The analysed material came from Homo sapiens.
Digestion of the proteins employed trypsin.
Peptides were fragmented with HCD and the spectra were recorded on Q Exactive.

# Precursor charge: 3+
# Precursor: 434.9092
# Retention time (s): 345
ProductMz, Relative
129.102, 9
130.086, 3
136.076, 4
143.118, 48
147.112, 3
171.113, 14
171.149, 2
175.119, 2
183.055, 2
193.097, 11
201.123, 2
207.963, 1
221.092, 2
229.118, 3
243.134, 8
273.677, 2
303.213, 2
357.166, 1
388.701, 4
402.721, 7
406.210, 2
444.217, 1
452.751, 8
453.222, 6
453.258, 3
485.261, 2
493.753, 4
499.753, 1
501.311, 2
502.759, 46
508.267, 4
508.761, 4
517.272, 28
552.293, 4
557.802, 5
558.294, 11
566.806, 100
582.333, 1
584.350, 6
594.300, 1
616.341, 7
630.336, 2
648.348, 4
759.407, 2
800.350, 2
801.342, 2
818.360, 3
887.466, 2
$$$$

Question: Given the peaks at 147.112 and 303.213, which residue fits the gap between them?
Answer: A residue mass of 156.101, that of arginine (R), matches the observed gap of 156.101.

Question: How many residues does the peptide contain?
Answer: 11 residues in total.

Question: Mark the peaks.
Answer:
  147.112 y1 +K
  303.213 y2 +R
  273.677 y4++ +RS
  452.751 y7++ +QTE
  517.272 y8++ +E
  566.806 y9++ +V
  616.341 y10++ +V
  171.113 b2 +AV
  129.102 y1-H2O
  130.086 y1-NH3
  759.407 y6-NH3
  887.466 y7-NH3
  508.267 y8-H2O++
  508.761 y8-NH3++
  557.802 y9-H2O++
  558.294 y9-NH3++
  143.118 a2
  201.123 internal-VE-CO
  229.118 internal-VE

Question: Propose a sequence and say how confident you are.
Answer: AVVEQTERSRK
Chance of being right: 0.99
Lower-ranked matches: none